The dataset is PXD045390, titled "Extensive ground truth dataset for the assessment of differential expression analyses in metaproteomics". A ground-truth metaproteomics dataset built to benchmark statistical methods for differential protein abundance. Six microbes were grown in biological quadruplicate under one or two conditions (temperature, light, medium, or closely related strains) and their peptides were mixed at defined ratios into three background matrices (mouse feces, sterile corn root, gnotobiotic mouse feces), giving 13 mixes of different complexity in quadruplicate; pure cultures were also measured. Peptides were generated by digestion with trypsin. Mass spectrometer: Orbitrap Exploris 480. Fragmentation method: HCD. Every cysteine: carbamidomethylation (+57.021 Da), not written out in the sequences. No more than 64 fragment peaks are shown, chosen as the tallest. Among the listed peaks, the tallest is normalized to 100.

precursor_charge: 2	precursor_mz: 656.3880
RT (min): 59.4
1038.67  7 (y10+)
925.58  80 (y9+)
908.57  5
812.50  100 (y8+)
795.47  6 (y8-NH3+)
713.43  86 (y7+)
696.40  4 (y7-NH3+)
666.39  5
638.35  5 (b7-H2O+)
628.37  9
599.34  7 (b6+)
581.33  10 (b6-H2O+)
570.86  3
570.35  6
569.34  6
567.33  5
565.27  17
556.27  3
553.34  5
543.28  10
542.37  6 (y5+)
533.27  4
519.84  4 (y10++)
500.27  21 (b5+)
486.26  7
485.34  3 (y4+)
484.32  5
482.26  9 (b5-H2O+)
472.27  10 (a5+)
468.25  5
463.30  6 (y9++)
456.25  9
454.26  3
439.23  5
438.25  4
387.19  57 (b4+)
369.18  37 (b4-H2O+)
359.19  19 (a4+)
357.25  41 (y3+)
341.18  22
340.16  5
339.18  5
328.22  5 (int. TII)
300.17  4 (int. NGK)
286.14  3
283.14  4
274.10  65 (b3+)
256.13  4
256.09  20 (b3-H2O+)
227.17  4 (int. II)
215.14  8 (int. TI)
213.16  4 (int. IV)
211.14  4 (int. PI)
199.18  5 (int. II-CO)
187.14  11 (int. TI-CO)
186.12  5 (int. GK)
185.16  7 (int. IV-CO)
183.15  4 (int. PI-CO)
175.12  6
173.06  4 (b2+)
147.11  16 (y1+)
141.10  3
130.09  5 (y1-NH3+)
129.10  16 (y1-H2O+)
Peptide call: GDTIIVGNGKPIK
Probability: 99%
Modified residues: none
Termini: one end was not made by the enzyme